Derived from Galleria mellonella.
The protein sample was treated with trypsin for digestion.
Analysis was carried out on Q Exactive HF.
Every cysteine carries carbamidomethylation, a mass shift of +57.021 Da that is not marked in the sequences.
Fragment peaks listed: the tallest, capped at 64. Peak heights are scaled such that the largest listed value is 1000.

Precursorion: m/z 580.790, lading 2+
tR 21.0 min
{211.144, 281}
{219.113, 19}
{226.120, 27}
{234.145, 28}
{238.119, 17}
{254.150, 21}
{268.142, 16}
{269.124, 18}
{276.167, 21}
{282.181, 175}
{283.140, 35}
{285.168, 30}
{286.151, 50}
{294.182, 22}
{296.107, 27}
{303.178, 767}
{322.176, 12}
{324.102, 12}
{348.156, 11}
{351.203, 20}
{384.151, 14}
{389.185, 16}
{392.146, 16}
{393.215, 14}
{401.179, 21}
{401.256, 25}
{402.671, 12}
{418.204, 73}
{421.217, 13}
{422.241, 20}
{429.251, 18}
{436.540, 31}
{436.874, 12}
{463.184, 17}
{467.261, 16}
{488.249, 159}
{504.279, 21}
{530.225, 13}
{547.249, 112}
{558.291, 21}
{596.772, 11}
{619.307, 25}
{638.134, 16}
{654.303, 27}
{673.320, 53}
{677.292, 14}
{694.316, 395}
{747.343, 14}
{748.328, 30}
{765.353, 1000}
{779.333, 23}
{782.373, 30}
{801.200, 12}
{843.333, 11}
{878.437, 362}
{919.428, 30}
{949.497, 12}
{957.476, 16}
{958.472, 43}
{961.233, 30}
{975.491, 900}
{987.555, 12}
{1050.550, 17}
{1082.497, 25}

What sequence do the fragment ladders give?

The neutral mass calculated from the precursor m/z 580.790 and charge 2+ is 1159.565 Da.

y ladder, starting at 19.018 for water plus a proton, read from the C-terminus:
y2 303.178: +284.160 = a gap consistent with Q + R
y3 418.204: +115.026 = D
y4 547.249: +129.045 = E
y5 694.316: +147.067 = F
y6 765.353: +71.037 = A
y7 878.437: +113.084 = L/I
y8 975.491: +97.054 = P
Last y -> MH+ (whole peptide): 185.08 = a gap consistent with A + N, or G + Q

b ions, from the N-terminus, starting at a proton (1.007):
b(n) 283.140: +282.133 = a gap (residues unknown)
b(n) 467.261: +184.121 = a gap consistent with A + L/I

Putting the steps together: <gap 185.08>PLAFED<gap 284.160>. This is not a full sequence. Mass does not tell L from I, so L stands for either.

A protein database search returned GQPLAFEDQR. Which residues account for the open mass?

- GQ: calculated 185.080, observed 185.08
- QR: calculated 284.160, observed 284.160
The peptide's calculated mass is 1159.562 Da.

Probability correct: 0.99
Peak assignments:
* 211.144 = int. PL
* 219.113 = int. AF
* 226.120 = int. QP
* 282.181 = int. PLA
* 283.140 = b(3)
* 285.168 = y(2)-18
* 286.151 = y(2)-17
* 303.178 = y(2)
* 348.156 = int. AFE
* 392.146 = int. FED
* 401.179 = y(3)-17
* 418.204 = y(3)
* 429.251 = int. PLAF
* 463.184 = int. AFED
* 467.261 = b(5)
* 488.249 = y(8)(2+)
* 530.225 = y(4)-17
* 547.249 = y(4)
* 558.291 = int. PLAFE
* 673.320 = int. PLAFED
* 677.292 = y(5)-17
* 694.316 = y(5)
* 747.343 = y(6)-18
* 748.328 = y(6)-17
* 765.353 = y(6)
* 878.437 = y(7)
* 957.476 = y(8)-18
* 958.472 = y(8)-17
* 975.491 = y(8)